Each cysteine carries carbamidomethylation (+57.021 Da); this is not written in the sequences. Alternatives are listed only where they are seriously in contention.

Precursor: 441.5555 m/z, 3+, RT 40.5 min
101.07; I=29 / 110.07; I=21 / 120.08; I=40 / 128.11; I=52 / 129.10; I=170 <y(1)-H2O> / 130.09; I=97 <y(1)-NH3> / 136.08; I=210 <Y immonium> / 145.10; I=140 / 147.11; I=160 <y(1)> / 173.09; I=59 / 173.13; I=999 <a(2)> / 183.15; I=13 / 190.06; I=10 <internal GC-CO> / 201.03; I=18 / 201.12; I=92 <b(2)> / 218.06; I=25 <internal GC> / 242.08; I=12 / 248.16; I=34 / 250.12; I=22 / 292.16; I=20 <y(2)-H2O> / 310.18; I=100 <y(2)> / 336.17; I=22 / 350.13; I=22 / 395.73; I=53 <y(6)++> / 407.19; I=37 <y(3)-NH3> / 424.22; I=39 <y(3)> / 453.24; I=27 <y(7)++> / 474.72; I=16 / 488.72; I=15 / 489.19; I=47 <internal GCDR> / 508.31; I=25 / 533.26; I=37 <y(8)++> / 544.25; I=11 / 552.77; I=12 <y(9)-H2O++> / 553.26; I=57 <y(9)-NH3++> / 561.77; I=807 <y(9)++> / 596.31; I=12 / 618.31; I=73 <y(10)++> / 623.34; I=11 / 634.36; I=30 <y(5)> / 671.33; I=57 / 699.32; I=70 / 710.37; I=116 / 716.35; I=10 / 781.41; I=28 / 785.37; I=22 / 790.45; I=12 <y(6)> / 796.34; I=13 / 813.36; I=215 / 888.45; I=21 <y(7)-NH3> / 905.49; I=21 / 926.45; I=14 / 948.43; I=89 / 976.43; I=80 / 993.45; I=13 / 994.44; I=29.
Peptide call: SLGCDRPINYK
Match probability: 0.99
Calculated monoisotopic mass: 1321.6449 Da
Mass error: -0.2 ppm
Share of listed intensity explained: 70%
Taxon: Homo sapiens
Order taken from the database: P7-I8
Probable second peptide in the scan: TASDFITK (2+), giving b(2) 173.09, y(2) 248.16, y(4) 508.31, y(5) 623.34, y(6) 710.37, y(7) 781.41

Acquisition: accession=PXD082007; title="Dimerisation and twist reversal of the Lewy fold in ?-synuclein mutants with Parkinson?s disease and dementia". Sample organism: Homo sapiens. Sample conditions: material: brain; extract: sarkosyl-insoluble fraction; method: label-free LC-MS/MS, Q Exactive Plus. Enzyme used for proteolysis: trypsin. The fragments were produced by HCD.